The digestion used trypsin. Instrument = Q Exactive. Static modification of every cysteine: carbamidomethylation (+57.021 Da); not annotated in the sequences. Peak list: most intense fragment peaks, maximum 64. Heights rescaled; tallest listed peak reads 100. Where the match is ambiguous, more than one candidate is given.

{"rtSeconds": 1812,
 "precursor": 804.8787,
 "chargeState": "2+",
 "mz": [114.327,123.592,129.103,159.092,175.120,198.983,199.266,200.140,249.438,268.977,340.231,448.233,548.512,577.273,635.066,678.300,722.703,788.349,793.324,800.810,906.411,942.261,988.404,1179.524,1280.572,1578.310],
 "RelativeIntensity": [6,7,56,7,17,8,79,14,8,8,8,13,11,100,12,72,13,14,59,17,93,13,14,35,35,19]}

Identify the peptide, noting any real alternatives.
AKETCILDAGCGTGR
Assignment confidence: secure

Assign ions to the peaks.
y9 at 906.41, y7 at 678.30, y8 at 793.32, y12 at 1280.57, y11 at 1179.52, y1 at 175.12, b2 at 200.14

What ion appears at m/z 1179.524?
It is y11 at m/z 1179.524: the last 11 residues (CILDAGCGTGR), charge 1+.

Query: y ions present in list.
y1, y7, y8, y9, y11 and y12.

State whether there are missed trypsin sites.
1; cleavage was missed after K2.